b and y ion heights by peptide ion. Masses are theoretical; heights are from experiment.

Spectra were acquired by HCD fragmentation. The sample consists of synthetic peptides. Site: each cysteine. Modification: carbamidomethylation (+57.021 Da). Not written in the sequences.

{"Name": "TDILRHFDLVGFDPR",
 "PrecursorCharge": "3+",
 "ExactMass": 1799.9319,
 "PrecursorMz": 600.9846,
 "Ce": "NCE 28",
 "masses": [175.119,217.082,272.172,330.166,442.243,499.756,534.267,556.298,591.289,599.351,605.833,634.343,690.357,707.878,736.410,765.391,792.936,803.441,883.478,918.468,998.505,1111.589],
 "heights": [3,2,100,2,2,30,1,30,11,2,16,7,4,2,5,50,2,2,1,1,3,3],
 "ion": ["y1","b2","y2","b3","b7++","b8++","y4","b9++","y5","b5","b10++","b11++","y6","b12++","b6","b13++","y13++","y7","b7","y8","b8","b9"]}

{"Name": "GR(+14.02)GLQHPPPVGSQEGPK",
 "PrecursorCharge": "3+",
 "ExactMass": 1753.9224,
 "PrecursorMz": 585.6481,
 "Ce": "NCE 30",
 "masses": [244.166,301.187,332.188,380.714,429.241,449.735,498.261,526.310,527.301,546.788,615.317,645.320,663.369,702.342,727.879,756.389,760.421,801.410,898.463,995.516,1092.568],
 "heights": [3,7,29,17,6,15,64,16,4,89,1,1,100,9,3,3,2,4,35,37,10],
 "ion": ["y2","y3","b6++","b7++","b8++","y9++","y10++","b5","b10++","y11++","y12++","y6","b6","y7","b14++","b15++","b7","y8","y9","y10","y11"]}

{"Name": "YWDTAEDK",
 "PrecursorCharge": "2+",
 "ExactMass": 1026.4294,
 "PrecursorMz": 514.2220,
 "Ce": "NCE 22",
 "masses": [147.113,262.140,350.150,391.182,432.690,462.219,465.177,563.267,566.225,678.294,766.304,864.373],
 "heights": [1,5,38,2,2,4,5,11,1,100,1,24],
 "ion": ["y1","y2","b2","y3","y7++","y4","b3","y5","b4","y6","b6","y7"]}